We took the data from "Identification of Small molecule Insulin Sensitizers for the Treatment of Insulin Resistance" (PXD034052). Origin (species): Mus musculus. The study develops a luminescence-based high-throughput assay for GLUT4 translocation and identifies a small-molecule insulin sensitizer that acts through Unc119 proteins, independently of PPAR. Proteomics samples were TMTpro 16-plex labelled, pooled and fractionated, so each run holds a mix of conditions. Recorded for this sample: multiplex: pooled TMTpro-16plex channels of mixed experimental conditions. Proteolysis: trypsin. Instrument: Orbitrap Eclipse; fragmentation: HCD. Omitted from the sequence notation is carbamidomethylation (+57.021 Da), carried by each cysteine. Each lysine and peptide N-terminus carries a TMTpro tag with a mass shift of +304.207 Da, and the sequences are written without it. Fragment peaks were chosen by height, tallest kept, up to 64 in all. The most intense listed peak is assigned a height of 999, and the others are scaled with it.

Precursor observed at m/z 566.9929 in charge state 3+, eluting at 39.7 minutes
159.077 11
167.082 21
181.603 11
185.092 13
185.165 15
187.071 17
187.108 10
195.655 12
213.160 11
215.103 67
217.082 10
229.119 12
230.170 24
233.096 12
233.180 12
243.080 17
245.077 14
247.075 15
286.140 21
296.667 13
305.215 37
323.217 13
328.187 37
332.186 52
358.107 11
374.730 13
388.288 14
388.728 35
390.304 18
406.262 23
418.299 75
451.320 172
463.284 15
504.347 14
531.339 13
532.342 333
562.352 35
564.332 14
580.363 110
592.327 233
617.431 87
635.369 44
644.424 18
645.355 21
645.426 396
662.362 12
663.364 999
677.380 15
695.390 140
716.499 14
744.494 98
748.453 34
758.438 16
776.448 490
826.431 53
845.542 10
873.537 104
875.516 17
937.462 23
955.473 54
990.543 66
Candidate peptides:
1. INLVEMDEK | 0.99
Elemental formula: C62[13C]14H129N13[15N]4O23S
Mass error: +2.9 ppm
Matched intensity: 41%
Bond coverage: 8 of 8
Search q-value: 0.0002
Protein: Serine/threonine-protein kinase Chk1 (Chek1, O35280)
Residues: 428-436
Measured neutral mass: 1697.957 Da
Explained peaks: 451.32 y1; 580.36 y2; 695.39 y3; 826.43 y4; 955.47 y5; 418.30 b1; 532.34 b2; 645.43 b3; 744.49 b4; 873.54 b5; 562.35 y2-H2O; 677.38 y3-H2O; 937.46 y5-H2O; 390.30 a1; 504.35 a2; 617.43 a3; 716.50 a4; 845.54 a5; 305.22 tag ion